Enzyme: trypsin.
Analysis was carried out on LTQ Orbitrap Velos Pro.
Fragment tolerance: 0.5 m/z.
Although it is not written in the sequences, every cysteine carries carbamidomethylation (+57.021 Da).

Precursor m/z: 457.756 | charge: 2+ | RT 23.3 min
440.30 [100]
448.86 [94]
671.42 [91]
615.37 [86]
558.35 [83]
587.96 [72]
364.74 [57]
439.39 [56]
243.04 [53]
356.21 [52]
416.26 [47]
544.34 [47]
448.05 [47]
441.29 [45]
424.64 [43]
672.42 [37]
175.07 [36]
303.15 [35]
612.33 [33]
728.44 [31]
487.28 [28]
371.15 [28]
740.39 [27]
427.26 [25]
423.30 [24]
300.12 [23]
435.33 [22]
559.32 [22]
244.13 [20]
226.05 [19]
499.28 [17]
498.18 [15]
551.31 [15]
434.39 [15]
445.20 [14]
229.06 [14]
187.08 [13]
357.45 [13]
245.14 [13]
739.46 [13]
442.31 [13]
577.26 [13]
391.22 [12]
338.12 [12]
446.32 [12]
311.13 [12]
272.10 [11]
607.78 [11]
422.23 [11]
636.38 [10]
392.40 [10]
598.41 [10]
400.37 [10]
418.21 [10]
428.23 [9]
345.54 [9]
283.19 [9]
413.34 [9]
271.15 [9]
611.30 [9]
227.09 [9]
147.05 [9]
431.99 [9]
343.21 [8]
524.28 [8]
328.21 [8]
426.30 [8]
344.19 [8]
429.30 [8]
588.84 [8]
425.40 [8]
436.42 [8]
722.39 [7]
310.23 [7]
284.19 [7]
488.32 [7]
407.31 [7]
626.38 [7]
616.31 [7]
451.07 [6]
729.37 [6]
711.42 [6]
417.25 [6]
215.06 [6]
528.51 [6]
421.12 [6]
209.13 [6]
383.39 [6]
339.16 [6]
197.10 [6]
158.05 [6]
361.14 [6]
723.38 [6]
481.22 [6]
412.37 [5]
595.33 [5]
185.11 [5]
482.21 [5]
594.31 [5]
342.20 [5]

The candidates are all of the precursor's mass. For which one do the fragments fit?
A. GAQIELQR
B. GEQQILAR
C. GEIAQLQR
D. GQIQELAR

Final answer: C, GEIAQLQR. Compare the matched b and y ions: 7 for A, 6 for B, 14 for C and 9 for D.

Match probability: 99%
Labelled peaks:
y1-NH3	158.05
y1	175.07
b2	187.08
a3	272.10
b3	300.12
y2	303.15
y6 2+	364.74
b4	371.15
y3	416.26
y3 isotope	417.25
prec-H2O 2+	448.86
b5-H2O	481.22
b5	499.28
y4	544.34
b6-H2O	594.31
b6-NH3	595.33
b6	612.33
y5	615.37
y5 isotope	616.31
y6-NH3	711.42
b7-H2O	722.39
y6	728.44
y6 isotope	729.37
b7	740.39